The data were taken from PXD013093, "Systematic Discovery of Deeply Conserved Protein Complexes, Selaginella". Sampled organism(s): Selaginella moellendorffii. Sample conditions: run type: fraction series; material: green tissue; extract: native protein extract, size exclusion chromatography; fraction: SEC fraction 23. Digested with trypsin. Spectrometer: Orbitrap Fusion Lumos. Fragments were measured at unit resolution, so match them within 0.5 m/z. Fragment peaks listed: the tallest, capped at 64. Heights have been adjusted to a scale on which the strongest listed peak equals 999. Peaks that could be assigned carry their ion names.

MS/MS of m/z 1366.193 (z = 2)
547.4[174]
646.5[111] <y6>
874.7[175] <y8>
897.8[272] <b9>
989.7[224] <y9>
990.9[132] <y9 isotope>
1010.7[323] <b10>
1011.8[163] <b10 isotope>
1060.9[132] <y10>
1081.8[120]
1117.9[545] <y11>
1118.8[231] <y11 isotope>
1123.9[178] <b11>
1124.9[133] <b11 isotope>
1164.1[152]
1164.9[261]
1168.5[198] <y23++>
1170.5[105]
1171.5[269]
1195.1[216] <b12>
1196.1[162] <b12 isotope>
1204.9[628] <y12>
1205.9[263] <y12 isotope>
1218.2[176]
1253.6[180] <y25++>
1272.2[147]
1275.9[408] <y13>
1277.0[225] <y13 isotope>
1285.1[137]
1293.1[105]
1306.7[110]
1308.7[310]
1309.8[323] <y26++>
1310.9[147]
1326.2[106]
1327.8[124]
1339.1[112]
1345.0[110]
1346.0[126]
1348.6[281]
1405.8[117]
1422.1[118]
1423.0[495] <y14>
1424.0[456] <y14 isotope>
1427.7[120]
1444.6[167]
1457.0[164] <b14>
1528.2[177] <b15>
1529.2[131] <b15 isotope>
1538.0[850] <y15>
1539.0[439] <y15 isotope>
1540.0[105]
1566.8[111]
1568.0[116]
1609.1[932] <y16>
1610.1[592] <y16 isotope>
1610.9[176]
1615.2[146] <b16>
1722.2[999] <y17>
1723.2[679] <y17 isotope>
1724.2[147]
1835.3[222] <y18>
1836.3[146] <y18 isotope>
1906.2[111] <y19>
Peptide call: IIAVGEDQAILADFASGADDIVDLSGR (very high)
PTMs: none; Intensity explained: 73%; Bond coverage: 16 of 26; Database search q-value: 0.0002; Order not shown by the fragments: A3-V4, G5-Q8, D20-I21, V22-R27